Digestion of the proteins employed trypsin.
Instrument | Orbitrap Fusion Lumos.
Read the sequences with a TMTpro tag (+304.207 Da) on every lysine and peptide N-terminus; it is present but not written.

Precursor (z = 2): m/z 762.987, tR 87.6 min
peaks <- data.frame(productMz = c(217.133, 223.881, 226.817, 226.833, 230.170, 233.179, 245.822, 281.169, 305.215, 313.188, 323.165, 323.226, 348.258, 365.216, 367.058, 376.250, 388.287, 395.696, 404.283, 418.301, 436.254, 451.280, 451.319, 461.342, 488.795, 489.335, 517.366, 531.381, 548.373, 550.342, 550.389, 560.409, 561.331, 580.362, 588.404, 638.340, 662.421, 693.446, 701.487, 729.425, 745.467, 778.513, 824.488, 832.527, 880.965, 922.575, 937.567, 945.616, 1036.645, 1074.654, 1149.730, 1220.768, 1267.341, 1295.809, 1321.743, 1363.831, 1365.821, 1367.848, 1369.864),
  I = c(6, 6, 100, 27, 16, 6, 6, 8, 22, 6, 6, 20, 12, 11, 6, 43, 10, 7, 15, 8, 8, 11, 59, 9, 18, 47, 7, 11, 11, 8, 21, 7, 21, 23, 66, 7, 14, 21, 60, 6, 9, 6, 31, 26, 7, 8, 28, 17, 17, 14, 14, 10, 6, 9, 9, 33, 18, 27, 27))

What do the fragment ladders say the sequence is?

Precursor at m/z 762.987 and 2+, hence neutral mass 1523.959 Da.

y fragments, read from the C-terminus, starting with one water and one proton (19.018):
y1 451.319: +432.301 = K(+304.21)
y2 580.362: +129.043 = E
y3 693.446: +113.084 = L/I
y4 824.488: +131.042 = M
y5 937.567: +113.079 = L/I
y6 1036.645: +99.078 = V
y7 1149.730: +113.085 = L/I
Delta (MH+ - last y): 375.24 = A with the terminal +304.21

b-ion series, N-terminus onward, starting at 1.007 (a proton):
b1 376.250: +375.243 = A with the terminal +304.21
b2 489.335: +113.085 = L/I
b3 588.404: +99.069 = V
b4 701.487: +113.083 = L/I
b5 832.527: +131.040 = M
b6 945.616: +113.089 = L/I
b7 1074.654: +129.038 = E
The gap from the last b ion to the whole peptide (MH+, less water) is 432.30, which corresponds to K(+304.21)

Match: ALVLMLEK, calculated mass 1523.961 Da. The steps do not tell L from I, so the letters chosen there are not shown by the ladders.

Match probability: 99%
Fragment assignments: 451.319: y1, 580.362: y2, 693.446: y3, 824.488: y4, 937.567: y5, 1036.645: y6, 1149.730: y7, 376.250: b1, 489.335: b2, 588.404: b3, 701.487: b4, 832.527: b5, 945.616: b6, 1074.654: b7, 348.258: a1, 461.342: a2, 560.409: a3, 305.215: tag ion